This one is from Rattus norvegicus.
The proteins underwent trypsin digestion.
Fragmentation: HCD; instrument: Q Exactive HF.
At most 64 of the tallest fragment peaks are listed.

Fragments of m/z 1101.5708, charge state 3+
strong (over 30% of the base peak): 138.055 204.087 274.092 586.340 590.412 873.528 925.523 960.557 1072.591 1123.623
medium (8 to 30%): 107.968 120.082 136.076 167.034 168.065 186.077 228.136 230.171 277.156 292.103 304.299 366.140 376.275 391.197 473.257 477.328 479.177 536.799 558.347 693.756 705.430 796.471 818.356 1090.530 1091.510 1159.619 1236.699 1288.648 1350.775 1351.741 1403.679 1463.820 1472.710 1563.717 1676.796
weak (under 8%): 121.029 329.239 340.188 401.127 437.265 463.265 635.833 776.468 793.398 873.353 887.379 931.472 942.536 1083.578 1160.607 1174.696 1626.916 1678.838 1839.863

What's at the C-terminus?
Lysine (K)

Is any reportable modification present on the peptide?
Yes. Modification(s): a TMT 6/10/11-plex tag on the N-terminus, carbamidomethylation on C11 and a TMT 6/10/11-plex tag on K24.

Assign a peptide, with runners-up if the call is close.
[TMT6plex]-ENIPLEFSEDC[Carbamidomethyl]LYLNIYSPADLTK[TMT6plex], confident, 99%

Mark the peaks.
376.28 y1 | 477.33 y2 | 590.41 y3 | 705.43 y4 | 776.47 y5 | 873.53 y6 | 437.27 y6(2+) | 960.56 y7 | 1123.62 y8 | 1236.70 y9 | 1463.82 y11 | 1626.92 y12 | 473.26 b2 | 586.34 b3 | 796.47 b5 | 925.52 b6 | 1072.59 b7 | 1159.62 b8 | 1288.65 b9 | 1403.68 b10 | 1563.72 b11 | 1676.80 b12 | 1839.86 b13 | 942.54 y7-H2O | 558.35 a3 | 228.14 int NI | 277.16 int LY | 340.19 int PLE | 391.20 int YLN | 479.18 int FSED | 120.08 imm F | 136.08 imm Y | 230.17 cleaved tag

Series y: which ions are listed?
y1, y2, y3, y4, y5, y6, y7, y8, y9, y11 and y12.

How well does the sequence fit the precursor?
The calculated m/z comes out at 1101.5684, for an error of +2.2 ppm.